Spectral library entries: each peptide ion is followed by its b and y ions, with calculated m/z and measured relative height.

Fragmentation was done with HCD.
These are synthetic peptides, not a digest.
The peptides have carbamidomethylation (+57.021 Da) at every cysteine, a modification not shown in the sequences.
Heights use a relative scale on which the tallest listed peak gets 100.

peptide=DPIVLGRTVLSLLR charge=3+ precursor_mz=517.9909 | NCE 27
175.119 1 y1
213.087 13 b2
301.205 2 y5++
326.171 24 b3
376.227 2 b7++
401.287 1 y3
425.239 13 b4
426.751 3 b8++
476.285 3 b9++
479.314 1 y8++
488.319 7 y4
507.825 37 y9++
532.827 1 b10++
538.324 5 b5
564.367 83 y10++
601.403 11 y5
613.901 100 y11++
670.443 42 y12++
852.494 1 b8
951.562 1 b9

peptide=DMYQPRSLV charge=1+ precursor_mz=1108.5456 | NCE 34
247.075 20 b2
410.138 17 b3
538.197 6 b4
571.356 32 y5
699.415 4 y6
791.350 17 b6
862.478 5 y7
878.383 7 b7
991.467 7 b8
993.519 100 y8

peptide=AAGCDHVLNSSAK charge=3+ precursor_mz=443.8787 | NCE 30
143.081 23 b2
147.113 17 y1
218.150 11 y2
305.182 3 y3
392.214 7 y4
428.238 13 y8++
485.751 10 y9++
506.257 12 y5
565.767 10 y10++
594.277 100 y11++
619.341 22 y6
629.796 55 y12++
718.409 16 y7
855.468 7 y8
970.495 5 y9
1112.479 1 b11

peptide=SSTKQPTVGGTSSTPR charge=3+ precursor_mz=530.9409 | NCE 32
175.071 18 b2
175.119 3 y1
272.172 9 y2
274.145 2 y5++
315.166 3 b6++
324.669 3 y6++
365.690 12 b7++
373.219 7 y3
404.214 7 b4
415.224 1 b8++
431.225 1 y9++
460.251 30 y4
522.770 2 b11++
530.275 4 y11++
532.273 28 b5
547.283 50 y5
629.325 1 b6
648.331 14 y6
658.352 2 y13++
705.353 26 y7
708.876 2 y14++
730.373 19 b7
762.374 100 y8
829.441 9 b8
861.442 22 y9
886.463 2 b9
943.484 3 b10
1059.543 7 y11

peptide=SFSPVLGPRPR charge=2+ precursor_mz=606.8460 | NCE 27
175.119 10 y1
235.108 32 b2
272.172 24 y2
291.677 6 y5++
322.140 19 b3
348.219 15 y6++
419.193 4 b4
446.280 100 y8++
489.796 75 y9++
518.261 8 b5
525.326 7 y4
563.330 7 y10++
582.347 31 y5
631.345 10 b6
688.366 2 b7
695.431 14 y6
794.500 4 y7
891.552 17 y8
941.520 12 b9
978.584 8 y9

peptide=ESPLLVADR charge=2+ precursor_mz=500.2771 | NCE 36
175.119 39 y1
217.082 3 b2
290.146 5 y2
361.183 35 y3
392.240 11 y7++
427.219 1 b4
460.251 68 y4
573.336 100 y5
686.420 44 y6
783.472 30 y7